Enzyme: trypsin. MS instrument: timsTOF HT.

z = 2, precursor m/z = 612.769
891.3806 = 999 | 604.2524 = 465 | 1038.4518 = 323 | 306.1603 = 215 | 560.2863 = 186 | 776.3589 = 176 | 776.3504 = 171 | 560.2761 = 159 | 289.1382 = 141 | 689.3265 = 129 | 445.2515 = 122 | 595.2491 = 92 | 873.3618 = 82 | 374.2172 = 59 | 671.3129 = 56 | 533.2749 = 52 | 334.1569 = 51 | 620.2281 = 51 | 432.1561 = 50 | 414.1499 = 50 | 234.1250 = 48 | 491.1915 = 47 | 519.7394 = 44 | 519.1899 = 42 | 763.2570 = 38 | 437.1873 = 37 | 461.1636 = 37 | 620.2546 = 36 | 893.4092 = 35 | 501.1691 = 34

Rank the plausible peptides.
WFDSEDAGAAR, 99%

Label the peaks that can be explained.
a2 306.1603; b2 334.1569; y4 374.2172; y9-H2O++ 437.1873; y5 445.2515; y6 560.2761; precursor-NH3++ 604.2524; y7-H2O 671.3129; y7 689.3265; y8 776.3504; y9-H2O 873.3618; y9 891.3806; y10 1038.4518